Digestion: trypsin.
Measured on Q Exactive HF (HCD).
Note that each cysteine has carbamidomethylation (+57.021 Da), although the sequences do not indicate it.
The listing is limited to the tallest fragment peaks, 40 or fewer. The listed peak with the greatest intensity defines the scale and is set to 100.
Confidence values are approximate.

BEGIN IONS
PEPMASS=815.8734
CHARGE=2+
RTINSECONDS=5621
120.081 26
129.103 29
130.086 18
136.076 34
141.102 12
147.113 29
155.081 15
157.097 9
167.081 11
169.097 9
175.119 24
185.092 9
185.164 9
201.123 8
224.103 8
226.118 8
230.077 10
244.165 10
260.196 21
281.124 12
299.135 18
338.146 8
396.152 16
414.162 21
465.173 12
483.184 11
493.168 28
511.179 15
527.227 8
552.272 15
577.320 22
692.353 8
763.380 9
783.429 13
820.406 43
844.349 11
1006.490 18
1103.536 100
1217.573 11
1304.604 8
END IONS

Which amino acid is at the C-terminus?
Lysine, K.

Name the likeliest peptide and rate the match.
N[+0.9840]GGPSNPWGADSTEIK
Probability: 0.95

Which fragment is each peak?
y1 147.11 | y2 260.20 | y5 577.32 | y6 692.35 | y7 763.38 | y8 820.41 | y9 1006.49 | y10 1103.54 | y10^2+ 552.27 | y11 1217.57 | y12 1304.60 | b3 230.08 | b5 414.16 | y1-18 129.10 | y1-17 130.09 | b5-18 396.15 | b6-17 511.18 | int(GP) 155.08 | int(PS-28) 157.10 | int(PS-18) 167.08 | int(PS) 185.09 | int(PSN-18) 281.12 | int(PSN) 299.14 | int(PWGAD) 527.23

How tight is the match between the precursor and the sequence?
Calculated m/z: 815.8708; error: +3.2 ppm.

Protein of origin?
P-type domain-containing protein (aagr-2, Q21750, Caenorhabditis elegans), residues 77 to 92.